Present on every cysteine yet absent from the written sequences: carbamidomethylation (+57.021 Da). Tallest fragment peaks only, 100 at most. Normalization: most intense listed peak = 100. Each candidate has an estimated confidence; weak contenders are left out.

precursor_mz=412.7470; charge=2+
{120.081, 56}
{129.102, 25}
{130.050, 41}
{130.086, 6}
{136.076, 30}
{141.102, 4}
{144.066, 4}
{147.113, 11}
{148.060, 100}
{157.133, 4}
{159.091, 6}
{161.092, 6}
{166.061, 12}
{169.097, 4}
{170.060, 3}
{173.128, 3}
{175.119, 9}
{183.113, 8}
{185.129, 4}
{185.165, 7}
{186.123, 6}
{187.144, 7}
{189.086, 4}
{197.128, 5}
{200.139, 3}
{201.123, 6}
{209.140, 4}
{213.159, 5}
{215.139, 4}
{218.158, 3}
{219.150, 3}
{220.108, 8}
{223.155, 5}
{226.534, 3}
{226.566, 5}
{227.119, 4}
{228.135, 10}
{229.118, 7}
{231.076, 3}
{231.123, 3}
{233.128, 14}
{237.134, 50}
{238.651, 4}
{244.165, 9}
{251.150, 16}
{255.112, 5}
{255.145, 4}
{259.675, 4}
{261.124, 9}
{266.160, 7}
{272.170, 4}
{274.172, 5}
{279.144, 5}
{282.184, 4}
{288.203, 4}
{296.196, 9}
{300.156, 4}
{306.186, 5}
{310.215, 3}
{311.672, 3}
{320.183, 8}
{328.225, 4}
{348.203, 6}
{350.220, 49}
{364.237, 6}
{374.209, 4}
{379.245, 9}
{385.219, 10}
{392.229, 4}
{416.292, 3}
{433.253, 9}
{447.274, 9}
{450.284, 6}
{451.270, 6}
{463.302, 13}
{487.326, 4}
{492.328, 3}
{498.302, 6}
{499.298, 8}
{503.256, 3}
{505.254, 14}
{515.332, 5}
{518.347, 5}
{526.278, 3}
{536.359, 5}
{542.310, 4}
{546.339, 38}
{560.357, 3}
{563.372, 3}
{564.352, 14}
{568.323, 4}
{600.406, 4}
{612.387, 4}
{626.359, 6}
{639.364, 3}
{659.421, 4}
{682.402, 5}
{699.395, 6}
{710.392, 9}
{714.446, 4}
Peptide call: VHLITIE [95%]
Elemental formula: C38H65N9O11; Error: -1.1 ppm; Share of listed intensity explained: 36%; Backbone bonds with an ion: 5 of 6; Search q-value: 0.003; From protein: Periplasmic protein (DUF2233) (Ferpe_0083, H9U9Q2)
Fragment assignments: 148.060 (y1) | 237.134 (b2) | 350.220 (b3) | 463.302 (b4) | 564.352 (b5) | 130.050 (y1-H2O) | 546.339 (b5-H2O) | 659.421 (b6-H2O) | 209.140 (a2) | 536.359 (a5) | 310.215 (int LIT-H2O) | 328.225 (int LIT) | 364.237 (int HLI)

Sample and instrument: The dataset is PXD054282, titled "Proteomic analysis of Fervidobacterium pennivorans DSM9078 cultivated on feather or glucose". Taxonomy: Fervidobacterium pennivorans DSM 9078. The sample: strain: DSM 9078; genome: CP003260. Protease for the digest: trypsin. MS instrument: Orbitrap Exploris 480.